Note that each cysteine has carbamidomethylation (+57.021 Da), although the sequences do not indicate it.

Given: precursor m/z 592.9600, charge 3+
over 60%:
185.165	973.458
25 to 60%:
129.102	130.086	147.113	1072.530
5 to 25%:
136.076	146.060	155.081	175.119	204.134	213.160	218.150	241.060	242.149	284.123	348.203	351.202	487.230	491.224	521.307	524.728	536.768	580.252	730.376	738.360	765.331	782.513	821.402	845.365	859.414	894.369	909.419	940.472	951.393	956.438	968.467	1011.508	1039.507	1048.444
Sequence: LQAFLGVPGEGQGCTSR [high]
Modified residues: only the fixed ones; Chemical formula: C75H121N23O25S; Monoisotopic mass: 1775.8625 Da; Matched intensity: 17%; Cleavages seen: 7 of 16; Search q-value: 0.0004; Measured neutral mass: 1775.858 Da
Assignments: y1 = 175.12, b2 = 242.15, y10(2+) = 524.73, y5 = 580.25, y7 = 765.33, y8 = 894.37, y9 = 951.39, y10 = 1048.44

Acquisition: Protease: trypsin.